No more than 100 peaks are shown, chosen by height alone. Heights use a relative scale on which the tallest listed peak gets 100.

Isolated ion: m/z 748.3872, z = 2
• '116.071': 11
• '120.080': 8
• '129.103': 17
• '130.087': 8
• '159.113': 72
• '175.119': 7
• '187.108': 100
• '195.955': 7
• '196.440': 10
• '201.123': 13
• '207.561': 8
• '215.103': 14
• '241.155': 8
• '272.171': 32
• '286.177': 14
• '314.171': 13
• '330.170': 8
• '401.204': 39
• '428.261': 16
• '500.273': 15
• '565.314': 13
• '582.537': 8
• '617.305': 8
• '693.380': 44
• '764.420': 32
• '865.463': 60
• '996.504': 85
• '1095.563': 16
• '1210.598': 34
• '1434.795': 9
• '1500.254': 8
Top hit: SVVDVMTAGAHGVPR
How sure: secure
Modified residues: none
Chemical formula: C63H106N20O20S
Precursor mass error: -1.0 ppm
Matched intensity: 82%
Bonds covered: 11 of 14
Species: Bacillus subtilis
Neutral mass: 1494.760 Da
Peptide ends: one end was not made by the enzyme
Explained peaks: 187.11 = b2, 996.50 = y10, 159.11 = a2, 865.46 = y9, 693.38 = y7, 401.20 = b4, 1210.60 = y12, 272.17 = y2, 764.42 = y8, 428.26 = y4, 1095.56 = y11, 500.27 = b5, 286.18 = b3, 215.10 = int(VD), 314.17 = int(VVD), 565.31 = y5, 175.12 = y1

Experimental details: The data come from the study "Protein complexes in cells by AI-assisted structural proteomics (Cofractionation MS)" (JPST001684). Organism of origin: Bacillus subtilis subsp. subtilis str. 168. Sample conditions: strain: 168. Digest: trypsin. Instrument used: Q Exactive.